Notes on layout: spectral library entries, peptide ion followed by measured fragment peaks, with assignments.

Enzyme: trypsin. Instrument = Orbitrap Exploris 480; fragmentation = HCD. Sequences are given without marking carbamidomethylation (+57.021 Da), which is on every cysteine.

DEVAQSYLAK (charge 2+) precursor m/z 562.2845
120.081;69
129.102;139 y1-H2O
130.086;65 y1-NH3
136.076;100 immonium Y
143.118;88 internal-VA-CO
147.113;129 y1
157.061;16
157.134;25
159.092;18
171.113;52 internal-VA
172.061;22
173.129;72
175.119;31
181.061;203
183.114;42
185.056;24
185.132;23
185.165;416
187.145;30
198.088;27 internal-QS-H2O
199.071;116
199.181;27
200.055;22
200.080;19
200.103;87 internal-AQ
200.141;35 y2-H2O
201.124;95 y2-NH3
204.135;16
213.160;269
215.139;38
216.100;29 internal-QS
217.055;30
217.082;756 a2
217.137;21
218.150;181 y2
221.092;18
223.109;46 internal-SY-CO
226.120;27
228.972;74
243.135;22
244.131;15
245.030;20
245.077;999 b2
249.161;16
251.102;72 internal-SY
268.167;37
269.125;37 internal-AQS-H2O
275.175;18
287.136;61 internal-AQS
296.197;23
298.141;38
299.174;25 internal-VAQ
312.229;16
316.154;29 a3
326.134;21 b3-H2O
328.153;21
331.235;126 y3
344.142;107 b3
346.183;22
348.193;20 internal-YLA
350.134;28
354.212;19
361.147;28 internal-QSY-H2O
364.187;94 internal-SYL
372.224;440
379.163;43 internal-QSY
395.269;16
404.192;29
417.211;22
422.205;20
432.189;55
433.180;18
435.224;39 internal-SYLA
443.252;69
450.201;36 internal-AQSY
471.293;71
475.221;43
492.247;16 internal-QSYL
494.297;63 y4
518.271;17
535.286;24
545.272;18
581.330;154 y5
589.796;16
600.334;67
691.379;26 y6-H2O
692.362;117 y6-NH3
709.387;150 y6
713.420;100
742.405;19
742.903;55
753.381;17
763.399;36 y7-NH3
780.425;450 y7
814.466;178
825.452;17
879.492;159 y8
911.530;21
913.536;190
1018.521;17
Reliability: very high, 99%

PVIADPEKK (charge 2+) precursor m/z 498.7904
120.081;125
129.102;297 y1-H2O
129.114;16
130.086;62 y1-NH3
136.076;60
145.407;11
147.113;94 y1
157.134;15 internal-IA-CO
158.093;30
169.134;999 a2
173.129;22
175.119;100
183.150;25
185.130;22 internal-IA
185.165;81 internal-VI-CO
186.088;12
186.126;13
189.088;21
195.074;13
197.128;564 b2
199.072;23
199.107;28 internal-PE-CO
201.124;47
204.136;25
211.145;12
213.087;15 internal-DP
213.161;21 internal-VI
227.103;123 internal-PE
228.965;28
228.995;28
233.169;11
235.119;39
237.135;22
240.135;43 internal-EK-H2O
254.151;24
257.198;22 y2-H2O
258.146;14 internal-EK
275.208;182 y2
288.203;45
296.195;24
300.156;39 y5-NH3(2+)
305.173;16
310.213;100 b3
314.209;39
342.131;30 internal-DPE
353.264;13
355.198;183 internal-PEK
359.240;17
367.232;17
373.213;26
381.252;22 b4
386.238;16 y3-H2O
393.227;16
397.202;12
404.252;21 y3
413.169;19 internal-ADPE
417.249;13
434.737;15
444.293;12
447.271;19
450.266;29 y8(2+)
470.224;25 internal-DPEK
483.296;20 y4-H2O
490.237;12
496.277;100 b5
501.207;19
501.303;585 y4
507.267;125
518.294;31
519.297;43
522.273;14
526.253;33
530.309;61
531.305;16
579.286;17
580.297;22
605.331;35
616.330;57 y5
628.307;13
629.410;16
645.332;75
645.448;13
648.347;15
654.346;19
665.365;19
666.368;61
672.359;16
676.345;25
677.338;16
687.366;190 y6
703.387;26
722.371;14 b7
736.369;18
782.429;25
789.424;37
800.452;482 y7
899.521;167 y8
965.539;16
Reliability: very high, 99%

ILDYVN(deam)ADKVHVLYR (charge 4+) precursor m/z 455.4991
120.081;336
129.102;454
130.065;59
130.086;164
136.076;999 immonium Y
141.103;45
143.118;112
147.113;258
157.134;48
159.077;65
159.092;106
169.133;129
171.113;77
175.119;263 y1
183.113;83
183.150;57
185.165;110
187.072;65
187.109;62
187.144;95
191.082;58
197.128;45
199.108;46
199.180;556 a2
200.140;53
201.124;162
213.161;73
215.140;44
217.138;64
221.129;167
226.118;85
227.176;242 b2
228.990;88
229.094;520
229.119;142
233.132;204
235.144;202
243.134;58
244.093;72
244.130;90
249.123;55
249.160;77
251.103;700
260.196;131
261.127;50
277.154;90
278.153;53
279.098;257
301.116;51
302.100;72 internal-N(deam)AD
338.184;71 y2
342.180;263
344.201;93 y5(2+)
390.242;46
392.182;69 internal-LDY
394.231;69
423.280;198
423.788;113
437.250;116
451.266;214 y3
457.781;115 y7(2+)
498.345;88
515.295;132 y8(2+)
529.261;100
536.344;77
550.336;189 y4
550.814;227 y9(2+)
551.323;157
564.351;115
567.308;58
568.296;47
575.305;55
599.323;44 y10-H2O(2+)
599.822;94 y10-NH3(2+)
608.329;818 y10(2+)
611.425;58
625.814;76
633.349;43
646.389;46
648.859;44 y11-H2O(2+)
649.447;122
650.338;52
657.859;268 y11(2+)
663.424;225
668.453;53
683.363;247
687.394;610 y5
711.422;90
739.402;60 y12(2+)
746.437;112
772.502;98
786.463;272 y6
796.437;139
796.907;53 y13(2+)
797.420;79
810.419;53
812.472;87
914.561;75 y7
1029.594;80 y8
1215.645;118 y10
Reliability: very high, 99%